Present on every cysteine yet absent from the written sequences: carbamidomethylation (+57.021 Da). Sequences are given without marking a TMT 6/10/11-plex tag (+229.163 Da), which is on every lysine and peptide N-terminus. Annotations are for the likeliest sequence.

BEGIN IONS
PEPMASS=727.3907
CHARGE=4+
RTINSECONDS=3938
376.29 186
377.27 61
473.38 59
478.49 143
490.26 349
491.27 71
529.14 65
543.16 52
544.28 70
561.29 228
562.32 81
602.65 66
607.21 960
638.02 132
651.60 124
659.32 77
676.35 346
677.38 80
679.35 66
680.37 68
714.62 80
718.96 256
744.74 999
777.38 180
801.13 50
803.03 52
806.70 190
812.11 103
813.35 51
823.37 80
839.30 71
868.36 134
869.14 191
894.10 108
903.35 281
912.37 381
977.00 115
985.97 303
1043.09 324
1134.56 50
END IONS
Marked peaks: 376.29 -> y1; 490.26 -> y2; 561.29 -> y3; 676.35 -> y4; 823.37 -> y5; 651.60 -> y15+++; 478.49 -> b8++; 607.21 -> b10++; 812.11 -> b14++; 868.36 -> b15++; 912.37 -> b16++; 985.97 -> b17++; 544.28 -> y3-NH3; 659.32 -> y4-NH3; 803.03 -> b14-H2O++; 903.35 -> b16-H2O++ or b16-NH3++; 377.27 -> y1 iso1; 491.27 -> y2 iso1; 562.32 -> y3 iso1; 677.38 -> y4 iso1
Call: LAAEAGNVTRPPTDLSFNFDANK [99%]
Molecular formula: C123[13C]8H206N32[15N]2O40; Monoisotopic mass: 2905.5340 Da; Precursor mass error: -0.1 ppm; Matched intensity: 56%; Backbone bonds with an ion: 11 of 22; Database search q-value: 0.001; Species: Homo sapiens; Precursor neutral mass: 2905.534 Da; Residues whose order the peaks leave open: L1-V8, T9-R10, P11-D14

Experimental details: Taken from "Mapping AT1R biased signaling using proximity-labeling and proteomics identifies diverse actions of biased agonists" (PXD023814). Source organism: Homo sapiens. Sample conditions: material: cells (streptavidin-enriched proximity-labeled proteins); genotype: doxycycline-inducible AT1R-APEX overexpression; extract: biotin-streptavidin enrichment; method: TMT multiplexed labeling, Orbitrap. The digest was prepared with trypsin. Acquired with CID fragmentation. Fragment m/z values are accurate only to about 0.5.